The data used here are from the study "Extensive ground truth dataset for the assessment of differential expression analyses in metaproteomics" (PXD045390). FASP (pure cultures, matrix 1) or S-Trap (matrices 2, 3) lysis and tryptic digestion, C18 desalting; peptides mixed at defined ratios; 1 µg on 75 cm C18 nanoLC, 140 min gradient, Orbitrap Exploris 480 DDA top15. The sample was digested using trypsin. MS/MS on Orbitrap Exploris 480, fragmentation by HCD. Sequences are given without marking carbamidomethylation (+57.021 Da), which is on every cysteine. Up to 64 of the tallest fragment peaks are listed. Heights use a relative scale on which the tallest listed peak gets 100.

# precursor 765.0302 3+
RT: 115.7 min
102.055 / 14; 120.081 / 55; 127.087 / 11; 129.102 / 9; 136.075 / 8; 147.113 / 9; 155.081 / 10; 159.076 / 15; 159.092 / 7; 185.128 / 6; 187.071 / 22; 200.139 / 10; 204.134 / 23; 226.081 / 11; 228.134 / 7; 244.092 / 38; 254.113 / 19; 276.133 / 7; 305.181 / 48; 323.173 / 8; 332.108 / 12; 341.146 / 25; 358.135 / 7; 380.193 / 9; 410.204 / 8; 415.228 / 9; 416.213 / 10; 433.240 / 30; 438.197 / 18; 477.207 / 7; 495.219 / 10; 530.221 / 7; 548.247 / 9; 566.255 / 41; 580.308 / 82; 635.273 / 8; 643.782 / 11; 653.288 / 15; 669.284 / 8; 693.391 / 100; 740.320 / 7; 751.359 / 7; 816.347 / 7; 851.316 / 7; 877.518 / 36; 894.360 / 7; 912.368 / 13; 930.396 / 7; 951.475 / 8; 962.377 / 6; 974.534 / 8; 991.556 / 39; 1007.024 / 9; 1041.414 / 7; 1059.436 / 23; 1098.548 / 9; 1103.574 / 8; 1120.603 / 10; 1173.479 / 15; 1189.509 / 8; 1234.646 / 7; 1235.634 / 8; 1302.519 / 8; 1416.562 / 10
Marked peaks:
* 147.113 = y1+ +K
* 204.134 = y2+ +G
* 305.181 = y3+ +T
* 433.240 = y4+ +Q
* 580.308 = y5+ +F
* 693.391 = y6+ +L
* 877.518 = y8+ +LA
* 991.556 = y9+ +N
* 1120.603 = y10+ +E
* 1234.646 = y11+ +N
* 187.071 = b2+ +DA
* 244.092 = b3+ +G
* 341.146 = b4+ +P
* 438.197 = b5+ +P
* 495.219 = b6+ +G
* 566.255 = b7+ +A
* 653.288 = b8+ +S
* 740.320 = b9+ +S
* 912.368 = b11+ +N(+0.98)G
* 1059.436 = b12+ +F
* 1173.479 = b13+ +N
* 1302.519 = b14+ +E
* 1416.562 = b15+ +N
* 129.102 = y1-H2O+
* 415.228 = y4-H2O+
* 416.213 = y4-NH3+
* 974.534 = y9-NH3+
* 1103.574 = y10-NH3+
* 226.081 = b3-H2O+
* 477.207 = b6-H2O+
* 548.247 = b7-H2O+
* 635.273 = b8-H2O+
* 894.360 = b11-H2O+
* 159.076 = a2+
* 410.204 = a5+
* 127.087 = int GP-CO
* 155.081 = int GP
* 185.128 = int LA
* 200.139 = int NL-CO
* 228.134 = int NL
* 276.133 = int FQ
* 323.173 = int AGPP
* 358.135 = int NEN
* 102.055 = immonium E
* 120.081 = immonium F
Peptide: DAGPPGASSN(+0.98)GFNENLALFQTGK (very likely, 95%)
Calculated monoisotopic mass: 2292.0659 Da | Precursor error: +1.3 ppm | Intensity explained: 84% | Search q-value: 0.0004 | Residues the ladder does not order: D1-A2, N10-G11, L16-A17